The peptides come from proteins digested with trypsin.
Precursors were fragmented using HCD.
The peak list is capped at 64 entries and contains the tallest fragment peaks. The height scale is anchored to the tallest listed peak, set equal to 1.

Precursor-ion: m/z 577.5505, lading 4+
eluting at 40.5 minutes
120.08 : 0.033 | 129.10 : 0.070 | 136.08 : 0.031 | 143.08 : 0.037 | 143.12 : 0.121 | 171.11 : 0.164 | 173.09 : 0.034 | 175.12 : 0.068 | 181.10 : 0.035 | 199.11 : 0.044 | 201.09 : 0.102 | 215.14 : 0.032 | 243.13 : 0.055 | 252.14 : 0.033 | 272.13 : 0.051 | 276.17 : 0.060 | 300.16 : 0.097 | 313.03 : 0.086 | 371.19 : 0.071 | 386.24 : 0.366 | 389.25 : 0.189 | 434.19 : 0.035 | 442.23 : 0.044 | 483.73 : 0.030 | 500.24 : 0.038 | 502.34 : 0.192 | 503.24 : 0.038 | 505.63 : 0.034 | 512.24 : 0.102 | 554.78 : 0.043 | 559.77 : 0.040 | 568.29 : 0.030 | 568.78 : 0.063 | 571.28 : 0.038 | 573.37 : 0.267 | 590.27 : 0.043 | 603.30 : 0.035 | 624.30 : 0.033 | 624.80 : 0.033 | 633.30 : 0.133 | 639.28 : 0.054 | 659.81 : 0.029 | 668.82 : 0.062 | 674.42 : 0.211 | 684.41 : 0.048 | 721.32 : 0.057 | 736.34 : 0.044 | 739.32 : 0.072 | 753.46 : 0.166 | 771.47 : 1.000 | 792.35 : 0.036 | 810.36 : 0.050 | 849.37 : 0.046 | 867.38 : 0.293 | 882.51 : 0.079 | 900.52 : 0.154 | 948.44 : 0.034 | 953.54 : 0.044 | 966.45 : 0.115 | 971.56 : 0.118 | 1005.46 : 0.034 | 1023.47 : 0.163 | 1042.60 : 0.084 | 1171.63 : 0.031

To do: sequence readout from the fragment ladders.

Converting the precursor at m/z 577.5505 (4+) to neutral mass gives 2306.173 Da.

The y ions, taken from the C-terminus, build up from water plus a proton (19.018):
y1 175.12: +156.10 = R
y2 276.17: +101.05 = T
y3 389.25: +113.08 = L/I
y4 502.34: +113.09 = L/I
y5 573.37: +71.03 = A
y6 674.42: +101.05 = T
y7 771.47: +97.05 = P
y8 900.52: +129.05 = E
y9 971.56: +71.04 = A
y10 1042.60: +71.04 = A
y11 1171.63: +129.03 = E
What remains between the final y ion and the whole peptide (MH+)? 1135.55 = a gap, left open

b fragments, read from the N-terminus, starting with one proton (1.007):
b? 739.32: +738.31 = a gap, left open
b? 810.36: +71.04 = A
b? 867.38: +57.02 = G
b? 966.45: +99.07 = V
b? 1023.47: +57.02 = G

Given the precursor mass, the b ion at 1023.47 and the y ion at 1171.63 break bonds that are 113.09 apart: L/I

Together the steps give [738.31 Da]AGVGLEAAEPTALLTR, with each open stretch written as its mass. I and L are not distinguished.

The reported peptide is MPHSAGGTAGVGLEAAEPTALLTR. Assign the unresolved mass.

MPHSAGGT accounts for the 738.31 gap (calc. 738.312).
The whole peptide comes to 2306.169 Da, against 2306.173 measured.

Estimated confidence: 99%
Ions assigned: int AA at 143.08; int GL-CO at 143.12; int GL at 171.11; int TA at 173.09; y1 at 175.12; int PT-H2O at 181.10; int PT at 199.11; int EA at 201.09; int LT at 215.14; int LE at 243.13; int EAA at 272.13; y2 at 276.17; int GLE at 300.16; int GLEA at 371.19; y7(2+) at 386.24; y3 at 389.25; b10(2+) at 434.19; b11(2+) at 483.73; y4 at 502.34; b12-H2O(2+) at 503.24; b12(2+) at 512.24; b13-H2O(2+) at 559.77; b13(2+) at 568.78; y5 at 573.37; b14-H2O(2+) at 624.30; b14-H2O(2+) isotope at 624.80; b14(2+) at 633.30; b15-H2O(2+) at 659.81; b15(2+) at 668.82; y6 at 674.42; b8-H2O at 721.32; b8 at 739.32; y7-H2O at 753.46; y7 at 771.47; b9-H2O at 792.35; b9 at 810.36; b10-H2O at 849.37; b10 at 867.38; y8-H2O at 882.51; y8 at 900.52; b11-H2O at 948.44; y9-H2O at 953.54; b11 at 966.45; y9 at 971.56; b12-H2O at 1005.46; b12 at 1023.47; y10 at 1042.60; y11 at 1171.63